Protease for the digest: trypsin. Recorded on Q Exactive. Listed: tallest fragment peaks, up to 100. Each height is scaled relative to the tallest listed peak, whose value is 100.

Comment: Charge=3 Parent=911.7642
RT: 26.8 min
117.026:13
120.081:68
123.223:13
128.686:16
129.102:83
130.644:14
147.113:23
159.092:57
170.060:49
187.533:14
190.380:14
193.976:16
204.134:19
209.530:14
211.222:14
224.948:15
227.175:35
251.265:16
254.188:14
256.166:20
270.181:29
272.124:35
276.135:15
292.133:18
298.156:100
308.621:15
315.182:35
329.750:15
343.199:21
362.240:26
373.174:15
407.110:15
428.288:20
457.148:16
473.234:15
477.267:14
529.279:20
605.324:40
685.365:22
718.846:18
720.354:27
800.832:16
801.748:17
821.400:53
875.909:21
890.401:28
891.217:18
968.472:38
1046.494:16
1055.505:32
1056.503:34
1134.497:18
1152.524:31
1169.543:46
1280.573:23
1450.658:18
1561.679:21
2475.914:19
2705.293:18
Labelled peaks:
147.113: y1
362.240: y3
477.267: y4
605.324: y5
720.354: y6
821.400: y7
968.472: y8
1055.505: y9
1169.543: y10
315.182: b2
529.279: b4
685.365: b6
718.846: b13^2+
129.102: y1-H2O
1152.524: y10-NH3
1280.573: y11-NH3
298.156: b2-NH3
272.124: internal-VDG
276.135: internal-FQ
343.199: internal-KVD
373.174: internal-DGVT
120.081: Imm-F
159.092: Imm-W
1056.503: y9 13C
Shortlist:
1) WKVDGVTQSSSNFQNSFTDQDSKK	99%
Molecular formula: C117H177N33O43
Theoretical neutral mass: 2732.2678 Da
Error: +1.1 ppm
Backbone bonds with an ion: 13 of 23
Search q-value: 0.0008
Measured neutral mass: 2732.271 Da